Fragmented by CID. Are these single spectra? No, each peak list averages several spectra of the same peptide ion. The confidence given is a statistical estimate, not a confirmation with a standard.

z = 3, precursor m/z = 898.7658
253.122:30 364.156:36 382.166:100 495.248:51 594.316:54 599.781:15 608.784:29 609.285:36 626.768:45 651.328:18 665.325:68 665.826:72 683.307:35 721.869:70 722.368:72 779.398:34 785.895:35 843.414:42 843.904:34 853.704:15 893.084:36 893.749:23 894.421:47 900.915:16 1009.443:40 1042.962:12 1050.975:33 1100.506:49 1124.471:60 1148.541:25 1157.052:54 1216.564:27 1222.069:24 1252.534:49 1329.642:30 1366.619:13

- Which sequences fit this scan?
  GQVGVLHGSMSYLLQDDDGQVIEPH (0.99)

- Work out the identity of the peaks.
  y2 = 253.122 | y3 = 382.166 | y4 = 495.248 | y5 = 594.316 | y6 = 722.368 | y7 = 779.398 | y8 = 894.421 | y9 = 1009.443 | y10 = 1124.471 | y11 = 1252.534 | y11^2+ = 626.768 | y12^2+ = 683.307 | b12 = 1216.564 | b12^2+ = 608.784 | b13 = 1329.642 | b13^2+ = 665.325 | b14^2+ = 721.869 | b15^2+ = 785.895 | b16^2+ = 843.414 | b17^2+ = 900.915 | b20^2+ = 1050.975 | b21^2+ = 1100.506 | b22^2+ = 1157.052 | y3-H2O = 364.156 | b12-H2O^2+ = 599.781 | b22-NH3^2+ = 1148.541 | precursor-NH3^3+ = 893.084 | b12^2+ isotope = 609.285 | b13^2+ isotope = 665.826 | b16^2+ isotope = 843.904